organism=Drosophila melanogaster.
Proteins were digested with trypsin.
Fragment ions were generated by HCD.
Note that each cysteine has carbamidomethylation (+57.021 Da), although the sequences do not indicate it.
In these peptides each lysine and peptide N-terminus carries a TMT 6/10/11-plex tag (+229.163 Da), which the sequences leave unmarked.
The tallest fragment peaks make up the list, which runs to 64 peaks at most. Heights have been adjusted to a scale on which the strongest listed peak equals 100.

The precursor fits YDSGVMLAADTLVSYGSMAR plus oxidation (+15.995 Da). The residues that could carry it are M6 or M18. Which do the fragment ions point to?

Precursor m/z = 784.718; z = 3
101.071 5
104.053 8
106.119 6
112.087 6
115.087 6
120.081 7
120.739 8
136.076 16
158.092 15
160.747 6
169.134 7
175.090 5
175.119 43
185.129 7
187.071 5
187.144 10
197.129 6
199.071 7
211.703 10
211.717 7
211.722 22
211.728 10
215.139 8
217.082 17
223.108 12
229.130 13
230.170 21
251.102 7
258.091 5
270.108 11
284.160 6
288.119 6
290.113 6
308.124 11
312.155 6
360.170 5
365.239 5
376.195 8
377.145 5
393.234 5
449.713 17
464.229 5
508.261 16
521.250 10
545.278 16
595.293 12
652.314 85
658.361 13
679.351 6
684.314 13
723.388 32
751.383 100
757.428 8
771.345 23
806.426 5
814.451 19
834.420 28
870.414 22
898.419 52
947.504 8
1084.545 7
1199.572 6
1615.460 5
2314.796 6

Result: site M6, YDSGVM[Oxidation]LAADTLVSYGSMAR. Looking at y6 at 684.314, y7 at 771.345 and b6 at 898.419, the match is with M6, not with M18.

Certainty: high
Annotation: 104.053 is imm(M), 112.087 is imm(R-17), 136.076 is imm(Y), 158.092 is y1-17, 175.119 is y1, 185.129 is LA internal, 187.071 is AD internal, 187.144 is TL-28 internal, 197.129 is TL-18 internal, 199.071 is DT-18 internal, 215.139 is TL internal, 217.082 is DT internal, 223.108 is SY-28 internal, 229.130 is y2-17, 230.170 is whole tag, 251.102 is SY internal, 270.108 is ADT-18 internal, 288.119 is ADT internal, 290.113 is SYG-18 internal, 308.124 is SYG internal, 360.170 is y3-17, 365.239 is a1, 393.234 is b1, 464.229 is y4, 508.261 is b2, 521.250 is y5, 595.293 is b3, 652.314 is b4, 684.314 is y6, 723.388 is a5, 751.383 is b5, 771.345 is y7, 834.420 is b6-64, 870.414 is y8, 898.419 is b6, 947.504 is b7-64, 1084.545 is y10, 1199.572 is y11